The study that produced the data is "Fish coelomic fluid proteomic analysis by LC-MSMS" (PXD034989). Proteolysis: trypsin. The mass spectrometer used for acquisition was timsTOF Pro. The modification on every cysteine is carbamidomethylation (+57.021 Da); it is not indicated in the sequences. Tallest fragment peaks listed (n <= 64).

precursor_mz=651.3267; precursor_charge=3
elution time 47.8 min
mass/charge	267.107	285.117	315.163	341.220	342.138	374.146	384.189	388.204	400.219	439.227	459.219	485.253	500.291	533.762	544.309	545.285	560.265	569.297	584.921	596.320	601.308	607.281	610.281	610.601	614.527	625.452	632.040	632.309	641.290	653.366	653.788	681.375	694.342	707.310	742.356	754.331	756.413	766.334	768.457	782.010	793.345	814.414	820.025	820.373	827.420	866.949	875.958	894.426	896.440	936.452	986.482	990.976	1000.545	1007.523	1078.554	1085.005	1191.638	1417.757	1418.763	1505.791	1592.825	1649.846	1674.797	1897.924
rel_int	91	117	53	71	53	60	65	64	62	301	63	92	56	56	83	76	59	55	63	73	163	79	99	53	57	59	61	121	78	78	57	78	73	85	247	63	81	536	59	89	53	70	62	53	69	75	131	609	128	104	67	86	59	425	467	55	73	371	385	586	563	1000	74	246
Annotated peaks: {"439.227": "y_3", "766.334": "y_6", "894.426": "y_7", "1007.523": "y_8", "1078.554": "y_9", "1191.638": "y_10", "596.320": "y_10^2", "681.375": "y_12^2", "1418.763": "y_13", "1505.791": "y_14", "1592.825": "y_15", "1649.846": "y_16", "875.958": "y_17^2", "866.949": "y_17-H2O^2", "285.117": "b_4-H2O", "342.138": "b_5-H2O", "315.163": "SGGL internal", "341.220": "GGLL internal"}
Candidates:
1) GGSTGSSGGLLAIKDPDTYR - 99%
Monoisotopic mass: 1950.9647 Da
Share of listed intensity explained: 58%
Cleavages seen: 12 of 19
Measured neutral mass: 1950.958 Da